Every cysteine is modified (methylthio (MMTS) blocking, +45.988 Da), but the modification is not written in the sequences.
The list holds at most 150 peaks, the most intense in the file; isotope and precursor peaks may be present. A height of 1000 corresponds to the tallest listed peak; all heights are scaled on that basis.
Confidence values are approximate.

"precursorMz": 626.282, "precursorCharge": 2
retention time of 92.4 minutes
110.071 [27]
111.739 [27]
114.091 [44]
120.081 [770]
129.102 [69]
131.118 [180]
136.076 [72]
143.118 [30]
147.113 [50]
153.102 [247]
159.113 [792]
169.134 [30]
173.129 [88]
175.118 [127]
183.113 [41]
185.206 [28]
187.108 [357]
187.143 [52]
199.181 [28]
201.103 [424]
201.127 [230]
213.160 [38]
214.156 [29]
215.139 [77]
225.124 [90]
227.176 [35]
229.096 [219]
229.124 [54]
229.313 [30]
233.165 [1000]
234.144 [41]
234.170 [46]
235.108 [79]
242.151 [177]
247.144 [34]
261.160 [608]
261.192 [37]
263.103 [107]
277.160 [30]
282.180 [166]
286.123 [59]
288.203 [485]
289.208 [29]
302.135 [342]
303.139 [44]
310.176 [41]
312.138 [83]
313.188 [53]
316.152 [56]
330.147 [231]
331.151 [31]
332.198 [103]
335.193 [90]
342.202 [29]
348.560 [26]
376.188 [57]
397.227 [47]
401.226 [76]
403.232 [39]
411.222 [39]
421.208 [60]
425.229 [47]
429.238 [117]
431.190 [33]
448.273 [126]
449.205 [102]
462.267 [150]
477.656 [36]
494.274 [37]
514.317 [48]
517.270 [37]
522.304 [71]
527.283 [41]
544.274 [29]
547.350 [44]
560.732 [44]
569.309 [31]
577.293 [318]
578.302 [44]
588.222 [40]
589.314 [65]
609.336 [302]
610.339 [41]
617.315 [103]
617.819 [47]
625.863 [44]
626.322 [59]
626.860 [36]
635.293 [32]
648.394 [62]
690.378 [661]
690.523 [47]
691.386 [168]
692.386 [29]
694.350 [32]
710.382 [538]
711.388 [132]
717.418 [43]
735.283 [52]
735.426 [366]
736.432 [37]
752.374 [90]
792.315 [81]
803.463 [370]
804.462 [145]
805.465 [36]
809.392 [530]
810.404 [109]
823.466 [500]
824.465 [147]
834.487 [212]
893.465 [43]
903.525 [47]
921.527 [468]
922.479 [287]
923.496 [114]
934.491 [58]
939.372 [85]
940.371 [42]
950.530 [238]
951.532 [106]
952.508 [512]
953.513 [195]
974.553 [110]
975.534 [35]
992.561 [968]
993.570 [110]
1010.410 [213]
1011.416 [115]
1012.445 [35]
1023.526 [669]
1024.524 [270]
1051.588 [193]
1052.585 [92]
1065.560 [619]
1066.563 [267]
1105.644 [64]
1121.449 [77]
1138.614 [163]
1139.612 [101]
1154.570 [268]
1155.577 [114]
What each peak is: 147.113 (y1) | 310.176 (y2) | 588.222 (y4) | 735.283 (y5) | 792.315 (y6) | 939.372 (y7) | 1010.410 (y8) | 242.151 (b2) | 313.188 (b3) | 517.270 (b5) | 129.102 (y1-H2O) | 421.208 (y3-H2O) | 1121.449 (y9-NH3) | 560.732 (y9-H2O 2+) | 225.124 (b2-NH3) | 214.156 (a2) | 120.081 (F immonium) | 136.076 (Y immonium) | 940.371 (y7 isotope) | 1011.416 (y8 isotope)
Assignment: LQAFGFCEYK (probable)
Elemental formula: C58H82N12O15S2
Bonds covered: 7 of 9
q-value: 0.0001
Probably co-isolated: SVDFLLDSSLR, charge 2, m/z 626.34; its peaks: 175.118 (y1) | 187.108 (b2) | 288.203 (y2) | 302.135 (b3) | 449.205 (b4) | 462.267 (y4) | 577.293 (y5) | 690.378 (y6) | 803.463 (y7) | 950.530 (y8) | 1065.560 (y9)

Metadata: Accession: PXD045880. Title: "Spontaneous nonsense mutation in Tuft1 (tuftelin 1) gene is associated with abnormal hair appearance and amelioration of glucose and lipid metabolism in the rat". The sample analysed here came from Rattus norvegicus. The peptides come from proteins digested with trypsin. Recorded with HCD fragmentation (instrument: Orbitrap Exploris 480).